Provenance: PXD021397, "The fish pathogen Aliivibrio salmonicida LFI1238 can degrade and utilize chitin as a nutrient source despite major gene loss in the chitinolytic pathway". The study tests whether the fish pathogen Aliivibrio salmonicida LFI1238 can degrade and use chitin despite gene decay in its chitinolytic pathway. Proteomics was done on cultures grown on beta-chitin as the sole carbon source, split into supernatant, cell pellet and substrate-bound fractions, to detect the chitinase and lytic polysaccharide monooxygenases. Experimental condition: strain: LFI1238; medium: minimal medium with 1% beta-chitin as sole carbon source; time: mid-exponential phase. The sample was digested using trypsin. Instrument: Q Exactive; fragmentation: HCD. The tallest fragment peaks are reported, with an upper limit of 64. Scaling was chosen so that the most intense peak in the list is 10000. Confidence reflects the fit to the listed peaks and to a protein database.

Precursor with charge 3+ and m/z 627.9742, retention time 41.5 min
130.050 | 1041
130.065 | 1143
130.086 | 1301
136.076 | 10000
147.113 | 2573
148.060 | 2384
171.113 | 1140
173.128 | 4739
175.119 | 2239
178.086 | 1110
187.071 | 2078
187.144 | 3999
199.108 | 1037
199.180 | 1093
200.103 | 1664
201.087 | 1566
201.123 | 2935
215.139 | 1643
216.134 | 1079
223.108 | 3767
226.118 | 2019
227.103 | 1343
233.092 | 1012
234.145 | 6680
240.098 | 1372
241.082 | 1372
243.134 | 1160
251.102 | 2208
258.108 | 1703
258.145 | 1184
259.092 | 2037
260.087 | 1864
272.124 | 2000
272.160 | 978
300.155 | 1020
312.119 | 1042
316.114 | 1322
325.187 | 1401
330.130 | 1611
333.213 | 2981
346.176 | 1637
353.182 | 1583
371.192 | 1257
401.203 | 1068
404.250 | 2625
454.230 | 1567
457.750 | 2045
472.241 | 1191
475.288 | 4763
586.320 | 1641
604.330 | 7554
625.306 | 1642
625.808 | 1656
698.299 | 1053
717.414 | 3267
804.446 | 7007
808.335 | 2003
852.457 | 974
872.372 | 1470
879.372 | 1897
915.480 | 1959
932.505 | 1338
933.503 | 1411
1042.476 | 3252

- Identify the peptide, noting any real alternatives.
  YSLGEEEAAQSIEAAVSK
Chance of being right: 99%
Other contenders: nothing close

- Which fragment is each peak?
  y(1)-NH3 = 130.086; Y immonium = 136.076; y(1) = 147.113; internal LG = 171.113; internal SL-CO = 173.128; internal GE = 187.071; internal AQ = 200.103; internal EA = 201.087; internal SL = 201.123; internal IE-CO = 215.139; y(2)-H2O = 216.134; a(2) = 223.108; b(2)-H2O = 233.092; y(2) = 234.145; internal EE-H2O = 241.082; internal IE = 243.134; b(2) = 251.102; internal SLG = 258.145; internal EE = 259.092; internal EAA = 272.124; internal LGE = 300.155; internal EEA-H2O = 312.119; internal GEE = 316.114; internal EEA = 330.130; y(3) = 333.213; b(3)-H2O = 346.176; internal EAAV = 371.192; internal SIEA = 401.203; y(4) = 404.250; y(9)-H2O++ = 457.750; y(5) = 475.288; y(6)-H2O = 586.320; y(6) = 604.330; y(7) = 717.414; y(8) = 804.446; b(7) = 808.335; b(8) = 879.372; y(9)-NH3 = 915.480; y(9) = 932.505; y(9) iso1 = 933.503

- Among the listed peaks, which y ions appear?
  y1, y2, y3, y4, y5, y6, y7, y8 and y9.

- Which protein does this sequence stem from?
  3-isopropylmalate dehydrogenase (leuB, B6ELJ9), residues 312 to 329.